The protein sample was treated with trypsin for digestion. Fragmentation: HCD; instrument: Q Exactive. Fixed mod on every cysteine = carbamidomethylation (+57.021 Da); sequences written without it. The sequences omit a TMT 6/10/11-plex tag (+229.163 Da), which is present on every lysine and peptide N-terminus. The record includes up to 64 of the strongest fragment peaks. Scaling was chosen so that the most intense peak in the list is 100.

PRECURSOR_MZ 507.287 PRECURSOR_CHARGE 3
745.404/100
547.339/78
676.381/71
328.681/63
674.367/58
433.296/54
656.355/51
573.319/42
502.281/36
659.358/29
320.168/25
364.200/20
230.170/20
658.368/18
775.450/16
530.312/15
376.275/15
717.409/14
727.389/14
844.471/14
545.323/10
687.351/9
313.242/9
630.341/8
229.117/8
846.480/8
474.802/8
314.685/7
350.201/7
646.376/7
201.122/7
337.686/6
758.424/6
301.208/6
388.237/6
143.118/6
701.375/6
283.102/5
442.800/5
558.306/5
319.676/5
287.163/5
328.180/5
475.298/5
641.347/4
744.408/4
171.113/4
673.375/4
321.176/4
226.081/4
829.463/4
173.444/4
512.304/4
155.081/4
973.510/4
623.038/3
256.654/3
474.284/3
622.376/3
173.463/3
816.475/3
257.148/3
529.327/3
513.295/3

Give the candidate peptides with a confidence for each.
ASNATAVENGK
Probability: 99%
Other candidates: none

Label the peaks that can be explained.
m/z 143.118: internal-AV-CO
m/z 171.113: internal-AV
m/z 201.122: internal-VE-CO
m/z 229.117: internal-VE
m/z 230.170: cleaved tag
m/z 301.208: b_1+
m/z 376.275: y_1+
m/z 388.237: b_2+
m/z 433.296: y_2+
m/z 474.284: a_3+
m/z 502.281: b_3+
m/z 529.327: y_3-H2O+
m/z 530.312: y_3-NH3+
m/z 545.323: a_4+
m/z 547.339: y_3+
m/z 573.319: b_4+
m/z 646.376: a_5+
m/z 656.355: b_5-H2O+
m/z 658.368: y_4-H2O+
m/z 659.358: y_4-NH3+
m/z 674.367: b_5+
m/z 676.381: y_4+
m/z 717.409: a_6+
m/z 727.389: b_6-H2O+
m/z 745.404: b_6+
m/z 758.424: y_5-NH3+
m/z 775.450: y_5+
m/z 816.475: a_7+
m/z 829.463: y_6-NH3+
m/z 844.471: b_7+
m/z 846.480: y_6+
m/z 973.510: b_8+

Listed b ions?
b1, b2, b3, b4, b5, b6, b7 and b8.

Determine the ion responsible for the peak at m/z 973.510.
m/z 973.510 is b_8+: the first 8 residues (ASNATAVE), charge 1+.

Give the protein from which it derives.
ACT domain-containing protein ACR11 (ACR11, Q9FZ47), residues 60 to 70.